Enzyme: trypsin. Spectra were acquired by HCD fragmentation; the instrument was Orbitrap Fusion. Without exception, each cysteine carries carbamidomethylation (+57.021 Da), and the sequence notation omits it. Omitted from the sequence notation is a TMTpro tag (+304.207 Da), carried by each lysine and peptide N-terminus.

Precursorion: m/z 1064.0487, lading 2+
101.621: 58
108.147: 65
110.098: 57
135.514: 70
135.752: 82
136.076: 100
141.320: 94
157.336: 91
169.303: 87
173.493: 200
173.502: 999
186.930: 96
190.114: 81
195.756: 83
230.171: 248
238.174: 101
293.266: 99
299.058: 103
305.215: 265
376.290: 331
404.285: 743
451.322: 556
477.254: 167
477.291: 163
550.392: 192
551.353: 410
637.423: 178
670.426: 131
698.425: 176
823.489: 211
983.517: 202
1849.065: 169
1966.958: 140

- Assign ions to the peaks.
  451.322  y1 +K
550.392  y2 +V
637.423  y3 +S
823.489  y5 +GE
983.517  y6 +C
404.285  b1 +V
551.353  b2 +F
698.425  b3 +F
376.290  a1
670.426  a3
305.215  intact tag

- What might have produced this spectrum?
    VFFTCNACGESVK | 99%

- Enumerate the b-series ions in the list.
  b1, b2 and b3.

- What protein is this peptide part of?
  Cell growth-regulating nucleolar protein (Lyar, Q08288), residues 2 to 14.

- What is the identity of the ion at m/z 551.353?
  Assignment for m/z 551.353: b2, i.e. the first 2 residues (VF), charge 1+.